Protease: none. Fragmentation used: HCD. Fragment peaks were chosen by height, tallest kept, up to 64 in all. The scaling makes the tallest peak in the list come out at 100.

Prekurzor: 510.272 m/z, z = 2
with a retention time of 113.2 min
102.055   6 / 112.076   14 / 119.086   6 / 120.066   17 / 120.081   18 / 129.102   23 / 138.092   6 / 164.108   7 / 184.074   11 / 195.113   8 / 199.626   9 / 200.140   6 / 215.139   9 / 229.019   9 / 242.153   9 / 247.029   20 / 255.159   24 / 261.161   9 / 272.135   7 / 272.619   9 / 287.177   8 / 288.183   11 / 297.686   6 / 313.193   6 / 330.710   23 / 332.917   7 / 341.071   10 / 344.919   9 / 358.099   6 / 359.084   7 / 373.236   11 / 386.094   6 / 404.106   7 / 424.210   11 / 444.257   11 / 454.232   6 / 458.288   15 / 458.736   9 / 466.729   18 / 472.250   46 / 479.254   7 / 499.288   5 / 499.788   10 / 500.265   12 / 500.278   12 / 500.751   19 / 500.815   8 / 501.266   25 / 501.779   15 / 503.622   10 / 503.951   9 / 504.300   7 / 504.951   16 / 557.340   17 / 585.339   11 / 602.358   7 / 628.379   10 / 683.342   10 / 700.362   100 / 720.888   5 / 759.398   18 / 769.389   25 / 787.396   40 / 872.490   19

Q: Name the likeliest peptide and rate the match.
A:
1) RDSLIDSLT (confidence 99%)

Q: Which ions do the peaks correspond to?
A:
* 120.066 = y1+
* 272.135 = b2+
* 472.250 = b4+
* 585.339 = b5+
* 700.362 = b6+
* 787.396 = b7+
* 102.055 = y1-H2O+
* 215.139 = y2-H2O+
* 683.342 = b6-NH3+
* 769.389 = b7-H2O+
* 444.257 = a4+
* 557.340 = a5+
* 759.398 = a7+
* 501.266 = precursor-H2O++

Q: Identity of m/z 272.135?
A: m/z 272.135, ion b2+, the first 2 residues (RD), charge 1+.